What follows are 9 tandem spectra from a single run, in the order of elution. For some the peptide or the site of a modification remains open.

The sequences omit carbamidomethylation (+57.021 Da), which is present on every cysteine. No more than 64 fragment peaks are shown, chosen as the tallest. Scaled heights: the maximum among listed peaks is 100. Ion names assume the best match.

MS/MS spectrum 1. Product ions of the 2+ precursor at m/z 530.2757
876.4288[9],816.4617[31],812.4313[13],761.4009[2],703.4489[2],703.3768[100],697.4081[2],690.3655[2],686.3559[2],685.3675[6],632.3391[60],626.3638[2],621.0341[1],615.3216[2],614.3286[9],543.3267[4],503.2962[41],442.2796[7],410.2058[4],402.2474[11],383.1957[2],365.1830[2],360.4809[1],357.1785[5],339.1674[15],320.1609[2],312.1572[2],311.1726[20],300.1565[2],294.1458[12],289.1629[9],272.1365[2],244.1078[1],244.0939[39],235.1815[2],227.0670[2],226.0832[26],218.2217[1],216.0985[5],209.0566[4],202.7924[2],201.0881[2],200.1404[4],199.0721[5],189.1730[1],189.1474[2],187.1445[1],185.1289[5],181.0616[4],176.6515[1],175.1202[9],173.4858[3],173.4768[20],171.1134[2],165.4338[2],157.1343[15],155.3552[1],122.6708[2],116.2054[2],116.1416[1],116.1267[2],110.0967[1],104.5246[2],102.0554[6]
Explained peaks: y1 = 175.12, y2 = 289.16, y3 = 402.25, y4 = 503.30, y5 = 632.34, y6 = 703.38, y7 = 816.46, b2 = 244.09, b3 = 357.18, y2-NH3 = 272.14, y5-H2O = 614.33, y6-H2O = 685.37, y6-NH3 = 686.36, b2-H2O = 226.08, b2-NH3 = 227.07, b3-H2O = 339.17, b4-H2O = 410.21, a1 = 102.06, a2 = 216.10, internal AE = 201.09
Proposed sequence: ENIAETLNR
ID confidence: secure, 99%
Close rivals: -
Modifications: none; Chemical formula: C43H74N14O17; Monoisotopic mass: 1058.5356 Da; Precursor mass error: +1.1 ppm; Taxon: Nitratidesulfovibrio vulgaris
Another precursor seems to contribute: AIDAM(ox)TPIGR, 2+, precursor 530.78. Ions: b2 = 185.13, b3 = 300.16, y4 = 442.28, y5 = 543.33, y6 = 690.37, y7 = 761.40, y8 = 876.43

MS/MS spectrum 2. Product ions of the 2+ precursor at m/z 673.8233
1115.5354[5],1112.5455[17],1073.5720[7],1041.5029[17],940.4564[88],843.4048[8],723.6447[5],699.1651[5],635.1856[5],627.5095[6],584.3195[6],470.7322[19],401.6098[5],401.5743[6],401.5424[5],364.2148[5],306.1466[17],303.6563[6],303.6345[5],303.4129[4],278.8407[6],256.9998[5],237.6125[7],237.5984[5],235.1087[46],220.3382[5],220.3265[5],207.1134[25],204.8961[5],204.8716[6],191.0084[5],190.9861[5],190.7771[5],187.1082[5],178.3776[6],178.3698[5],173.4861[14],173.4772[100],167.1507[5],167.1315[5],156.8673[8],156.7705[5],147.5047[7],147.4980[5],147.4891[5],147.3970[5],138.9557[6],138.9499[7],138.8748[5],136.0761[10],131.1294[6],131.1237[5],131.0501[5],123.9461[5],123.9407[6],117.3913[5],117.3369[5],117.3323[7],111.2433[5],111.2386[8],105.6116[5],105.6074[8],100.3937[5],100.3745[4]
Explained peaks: y4 = 584.32, y7 = 843.40, y8 = 940.46, y8++ = 470.73, y9 = 1041.50, y10 = 1112.55, b2 = 235.11, b3 = 306.15, a2 = 207.11, imm Y = 136.08
Proposed sequence: AYATPSGDVYFR
ID confidence: probable, 90%
Close rivals: -
Modifications: none; Chemical formula: C62H87N15O19; Monoisotopic mass: 1345.6303 Da; Precursor mass error: +1.3 ppm; Taxon: Nitratidesulfovibrio vulgaris

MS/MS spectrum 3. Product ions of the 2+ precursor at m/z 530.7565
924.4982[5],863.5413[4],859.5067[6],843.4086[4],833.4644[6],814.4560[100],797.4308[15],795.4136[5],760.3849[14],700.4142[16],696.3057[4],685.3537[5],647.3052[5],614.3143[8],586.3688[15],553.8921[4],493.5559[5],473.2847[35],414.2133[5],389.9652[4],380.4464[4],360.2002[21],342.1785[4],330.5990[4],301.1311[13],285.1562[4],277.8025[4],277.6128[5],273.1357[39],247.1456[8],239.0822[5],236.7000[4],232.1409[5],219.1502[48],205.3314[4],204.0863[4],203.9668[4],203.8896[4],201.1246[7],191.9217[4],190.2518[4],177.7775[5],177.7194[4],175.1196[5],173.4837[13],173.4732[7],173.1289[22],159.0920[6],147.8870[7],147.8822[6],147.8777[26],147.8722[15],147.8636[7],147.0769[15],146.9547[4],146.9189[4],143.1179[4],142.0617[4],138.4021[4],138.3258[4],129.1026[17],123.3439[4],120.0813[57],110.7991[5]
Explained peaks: y2 = 147.08, y7 = 647.31, y8 = 760.38, b2 = 301.13, b3 = 414.21, b7 = 843.41, a2 = 273.14, imm W = 159.09
Proposed sequence: NWLDKDAAAG
ID confidence: probable, 90%
Close rivals: -
Modifications: none; Chemical formula: C46H69N13O16; Monoisotopic mass: 1059.4985 Da; Precursor mass error: -0.1 ppm; Taxon: Nitratidesulfovibrio vulgaris
Another precursor seems to contribute: FVNNLLQGR, 2+, precursor 530.80. Ions: y1 = 175.12, y2 = 232.14, b2 = 247.15, y3 = 360.20, y4 = 473.28, y5 = 586.37, y6 = 700.41, y7 = 814.46

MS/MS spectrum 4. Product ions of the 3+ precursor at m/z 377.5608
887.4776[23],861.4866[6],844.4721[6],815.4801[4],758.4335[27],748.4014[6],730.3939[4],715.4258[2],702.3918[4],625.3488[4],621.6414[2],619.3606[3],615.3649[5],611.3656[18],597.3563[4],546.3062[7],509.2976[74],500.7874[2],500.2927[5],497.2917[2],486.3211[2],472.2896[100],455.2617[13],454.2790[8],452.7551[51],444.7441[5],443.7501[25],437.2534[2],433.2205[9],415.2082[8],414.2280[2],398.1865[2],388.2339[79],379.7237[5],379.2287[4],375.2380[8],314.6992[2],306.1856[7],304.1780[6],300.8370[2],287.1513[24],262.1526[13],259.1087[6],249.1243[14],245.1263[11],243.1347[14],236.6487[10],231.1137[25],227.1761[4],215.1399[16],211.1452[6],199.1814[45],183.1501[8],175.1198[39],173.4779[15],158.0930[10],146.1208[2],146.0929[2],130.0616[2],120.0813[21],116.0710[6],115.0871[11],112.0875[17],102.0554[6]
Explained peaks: y1 = 175.12, y2 = 262.15, y3 = 375.24, y4 = 472.29, y4++ = 236.65, y5++ = 314.70, y6++ = 388.23, y7++ = 452.76, y8++ = 509.30, b2 = 227.18, y1-NH3 = 158.09, y2-NH3 = 245.13, y4-H2O = 454.28, y4-NH3 = 455.26, y5-NH3 = 611.37, y5-NH3++ = 306.19, y6-NH3 = 758.43, y6-H2O++ = 379.23, y6-NH3++ = 379.72, y7-NH3 = 887.48, y7-H2O++ = 443.75, y8-H2O++ = 500.29, y8-NH3++ = 500.79, a2 = 199.18, internal PL-CO = 183.15, internal PL = 211.15, internal IE-CO = 215.14, internal IE = 243.13, internal FR = 304.18, internal EFR-H2O = 415.21, internal EFR = 433.22, internal IEFR = 546.31, imm E = 102.06, imm R-NH3 = 112.09, imm F = 120.08
Proposed sequence: IIEFRPLSR
ID confidence: secure, 99%
Close rivals: -
Modifications: none; Chemical formula: C52H87N15O13; Monoisotopic mass: 1129.6608 Da; Precursor mass error: -0.2 ppm; Taxon: Nitratidesulfovibrio vulgaris

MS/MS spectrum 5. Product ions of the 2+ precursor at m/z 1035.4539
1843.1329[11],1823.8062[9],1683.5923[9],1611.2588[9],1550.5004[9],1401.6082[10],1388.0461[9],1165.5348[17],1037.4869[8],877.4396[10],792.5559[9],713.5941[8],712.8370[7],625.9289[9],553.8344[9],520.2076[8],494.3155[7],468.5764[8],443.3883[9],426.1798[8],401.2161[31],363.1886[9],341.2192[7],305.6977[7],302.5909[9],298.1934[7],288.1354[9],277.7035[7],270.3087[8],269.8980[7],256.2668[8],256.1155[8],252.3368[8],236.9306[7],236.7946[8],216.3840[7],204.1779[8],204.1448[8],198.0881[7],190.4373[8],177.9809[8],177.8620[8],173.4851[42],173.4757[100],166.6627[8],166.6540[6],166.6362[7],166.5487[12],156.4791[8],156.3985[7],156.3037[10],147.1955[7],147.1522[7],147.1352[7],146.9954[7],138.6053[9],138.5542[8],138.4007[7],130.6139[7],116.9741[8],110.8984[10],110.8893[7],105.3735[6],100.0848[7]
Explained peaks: y3 = 401.22, y7 = 877.44, y8 = 1037.49, y9 = 1165.53, b3-H2O = 426.18, a2 = 288.14
Proposed sequence: EWQCSTIQCDFTLPER
ID confidence: probable, 90%
Close rivals: -
Modifications: only the fixed ones; Chemical formula: C88H132N24O30S2; Monoisotopic mass: 2068.8983 Da; Precursor mass error: -2.4 ppm; Taxon: Nitratidesulfovibrio vulgaris

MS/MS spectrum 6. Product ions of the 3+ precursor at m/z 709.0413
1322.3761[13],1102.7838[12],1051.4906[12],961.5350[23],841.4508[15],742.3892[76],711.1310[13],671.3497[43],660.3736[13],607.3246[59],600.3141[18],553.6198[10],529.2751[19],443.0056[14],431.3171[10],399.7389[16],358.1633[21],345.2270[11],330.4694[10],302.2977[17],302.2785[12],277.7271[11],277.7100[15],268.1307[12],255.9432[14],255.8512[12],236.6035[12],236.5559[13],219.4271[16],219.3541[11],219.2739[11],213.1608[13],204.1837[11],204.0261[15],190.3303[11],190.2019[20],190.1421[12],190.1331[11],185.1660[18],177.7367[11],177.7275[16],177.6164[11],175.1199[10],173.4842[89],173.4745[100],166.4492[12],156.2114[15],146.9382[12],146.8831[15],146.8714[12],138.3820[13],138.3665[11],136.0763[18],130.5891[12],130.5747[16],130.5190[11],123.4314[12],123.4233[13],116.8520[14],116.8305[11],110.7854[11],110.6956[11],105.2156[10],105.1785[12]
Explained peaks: y1 = 175.12, y4 = 529.28, y5 = 600.31, y6 = 671.35, y7 = 742.39, y8 = 841.45, b2 = 213.16, a2 = 185.17
Proposed sequence: LVVDAAASMVQAQVAAAPQER
ID confidence: probable, 90%
Close rivals: -
Modifications: none; Chemical formula: C90H153N27O30S; Monoisotopic mass: 2124.0997 Da; Precursor mass error: +1.1 ppm; Taxon: Nitratidesulfovibrio vulgaris

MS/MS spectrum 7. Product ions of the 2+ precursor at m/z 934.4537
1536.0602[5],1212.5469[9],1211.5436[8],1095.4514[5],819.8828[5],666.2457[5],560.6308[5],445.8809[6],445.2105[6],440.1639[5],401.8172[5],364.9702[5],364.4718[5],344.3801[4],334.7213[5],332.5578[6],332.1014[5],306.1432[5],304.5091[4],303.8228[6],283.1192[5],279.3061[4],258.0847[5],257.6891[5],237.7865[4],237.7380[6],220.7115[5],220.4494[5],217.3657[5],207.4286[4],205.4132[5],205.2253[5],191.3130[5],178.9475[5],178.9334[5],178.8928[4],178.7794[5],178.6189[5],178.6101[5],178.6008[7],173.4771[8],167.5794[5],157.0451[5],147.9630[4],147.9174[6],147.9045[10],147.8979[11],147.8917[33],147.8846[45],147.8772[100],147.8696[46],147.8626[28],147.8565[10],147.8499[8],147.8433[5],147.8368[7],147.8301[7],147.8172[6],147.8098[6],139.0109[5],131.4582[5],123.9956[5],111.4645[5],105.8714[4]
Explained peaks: y11 = 1211.54, b4 = 445.21, y11 M+1 = 1212.55
Proposed sequence: IMAELVDGFDTLSDVDK
ID confidence: uncertain, 60%
Close rivals: -

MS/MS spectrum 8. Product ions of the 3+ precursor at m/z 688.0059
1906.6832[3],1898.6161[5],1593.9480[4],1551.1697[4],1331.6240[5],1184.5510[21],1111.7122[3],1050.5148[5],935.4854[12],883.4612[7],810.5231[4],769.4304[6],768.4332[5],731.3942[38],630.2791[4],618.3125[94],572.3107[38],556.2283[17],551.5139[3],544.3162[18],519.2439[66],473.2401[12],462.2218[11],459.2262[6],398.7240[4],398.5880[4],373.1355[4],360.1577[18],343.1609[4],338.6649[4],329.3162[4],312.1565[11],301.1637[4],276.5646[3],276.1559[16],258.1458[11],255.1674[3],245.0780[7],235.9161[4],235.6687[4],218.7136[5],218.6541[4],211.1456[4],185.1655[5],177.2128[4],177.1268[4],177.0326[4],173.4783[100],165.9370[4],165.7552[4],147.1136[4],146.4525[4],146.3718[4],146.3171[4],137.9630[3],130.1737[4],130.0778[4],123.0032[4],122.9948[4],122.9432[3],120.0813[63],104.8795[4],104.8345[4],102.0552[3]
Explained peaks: y1 = 147.11, y2 = 276.16, y4 = 462.22, y5 = 519.24, y6 = 618.31, y7 = 731.39, y9 = 935.49, y10 = 1050.51, b2 = 211.15, b4 = 473.24, b5 = 572.31, b7 = 768.43, b8 = 883.46, b11 = 1184.55, b12 = 1331.62, y2-H2O = 258.15, a5 = 544.32, internal DE = 245.08, internal DVP = 312.16, internal VGGE = 343.16, internal PFD = 360.16, internal GGEE = 373.14, internal PFDV = 459.23, internal PVDED = 556.23, imm E = 102.06, imm F = 120.08
Proposed sequence: LPFDVPVDEDGFIVGGEEK
ID confidence: secure, 99%
Close rivals: -
Modifications: none; Chemical formula: C94H140N20O32; Monoisotopic mass: 2060.9943 Da; Precursor mass error: +0.8 ppm; Taxon: Nitratidesulfovibrio vulgaris

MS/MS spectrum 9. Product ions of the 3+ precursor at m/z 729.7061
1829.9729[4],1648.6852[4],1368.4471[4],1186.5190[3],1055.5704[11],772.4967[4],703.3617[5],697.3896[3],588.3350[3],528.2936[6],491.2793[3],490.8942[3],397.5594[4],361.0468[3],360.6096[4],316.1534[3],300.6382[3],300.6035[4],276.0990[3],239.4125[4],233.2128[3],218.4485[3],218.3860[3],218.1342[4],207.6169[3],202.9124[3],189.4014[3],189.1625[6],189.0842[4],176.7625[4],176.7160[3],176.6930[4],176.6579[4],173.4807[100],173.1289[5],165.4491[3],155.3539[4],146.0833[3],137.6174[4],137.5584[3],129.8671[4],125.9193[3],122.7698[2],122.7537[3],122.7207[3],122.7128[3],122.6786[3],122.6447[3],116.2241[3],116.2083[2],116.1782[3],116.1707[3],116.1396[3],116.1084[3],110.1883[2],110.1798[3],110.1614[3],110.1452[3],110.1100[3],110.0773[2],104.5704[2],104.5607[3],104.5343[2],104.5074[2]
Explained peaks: y5 = 588.34, y6 = 703.36, y10 = 1055.57, y10++ = 528.29
Proposed sequence: FSLMNLPEEAPAALDLDNVK
ID confidence: uncertain, 60%
Close rivals: -

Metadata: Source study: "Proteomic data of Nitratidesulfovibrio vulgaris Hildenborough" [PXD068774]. This sample is of Nitratidesulfovibrio vulgaris str. Hildenborough origin. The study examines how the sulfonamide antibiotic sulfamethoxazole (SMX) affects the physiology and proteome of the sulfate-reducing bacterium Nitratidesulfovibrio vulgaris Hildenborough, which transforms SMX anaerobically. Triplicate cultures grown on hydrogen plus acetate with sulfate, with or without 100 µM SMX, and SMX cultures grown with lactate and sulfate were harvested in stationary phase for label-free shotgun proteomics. Cell pellets freeze-thaw lysed, deoxycholate, DTT/IAA, in-solution trypsin digestion, BSA spike, C18 ziptip desalting; nanoLC C18 120-min gradient, Orbitrap Fusion positive mode, CID MS2 in ion trap, label-free. Conditions of this sample: strain: Hildenborough DSM 644; material: whole cell pellet; treatment: no sulfamethoxazole; dose: 0 µM; medium: hydrogen, acetate, sulfate; time: day 31, late stationary phase; extract: tryptic digest of crude extract. Protein digestion was performed with trypsin. Fragmentation: HCD; instrument: Orbitrap Fusion.